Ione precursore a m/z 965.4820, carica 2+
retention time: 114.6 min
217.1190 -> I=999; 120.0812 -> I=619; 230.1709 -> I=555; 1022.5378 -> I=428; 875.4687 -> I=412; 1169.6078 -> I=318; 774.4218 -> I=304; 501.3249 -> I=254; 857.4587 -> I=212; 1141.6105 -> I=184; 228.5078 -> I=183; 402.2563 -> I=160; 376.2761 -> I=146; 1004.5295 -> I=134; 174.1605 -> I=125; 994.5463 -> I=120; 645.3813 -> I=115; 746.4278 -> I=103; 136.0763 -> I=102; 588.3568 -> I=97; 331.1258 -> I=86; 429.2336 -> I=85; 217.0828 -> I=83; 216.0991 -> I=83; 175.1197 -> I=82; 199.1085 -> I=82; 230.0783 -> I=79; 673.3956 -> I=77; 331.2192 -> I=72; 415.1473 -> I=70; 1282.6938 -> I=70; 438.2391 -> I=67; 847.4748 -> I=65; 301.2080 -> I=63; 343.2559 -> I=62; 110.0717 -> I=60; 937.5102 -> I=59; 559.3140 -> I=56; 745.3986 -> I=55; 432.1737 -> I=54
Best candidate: [+229.1629]-TAVSGETFFITNDTPT
Estimated probability: 99%
Modified residues: a TMT 6/10/11-plex tag on the N-terminus
Chemical formula: C83[13C]4H133N18[15N]O30
Bonds covered: 11 of 15
Protein match: Sterol-4-alpha-carboxylate 3-dehydrogenase ERG26, decarboxylating (ERG26, P53199)
Residues: 240-255
Species: Saccharomyces cerevisiae
Observed mass: 1928.949 Da
Peak labels: 120.08 [imm. F], 199.11 [y2-H2O+], 216.10 [int(TN)], 217.08 [int(DT)], 217.12 [y2+], 230.08 [int(ND)], 230.17 [tag ion], 331.13 [int(TND)], 331.22 [b1+], 402.26 [b2+], 432.17 [int(TNDT)], 501.32 [b3+], 588.36 [b4+], 645.38 [b5+], 746.43 [a6+], 774.42 [b6+], 847.47 [a7+], 857.46 [b7-H2O+], 875.47 [b7+], 994.55 [a8+], 1004.53 [b8-H2O+], 1022.54 [b8+], 1141.61 [a9+], 1169.61 [b9+], 1282.69 [b10+]

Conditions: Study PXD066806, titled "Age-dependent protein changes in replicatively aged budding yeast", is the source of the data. The origin of the sample is Saccharomyces cerevisiae. Sample details: strain: BY4743 (diploid); material: isolated nuclei. Proteins were proteolysed with trypsin. For these measurements the instrument was Q Exactive.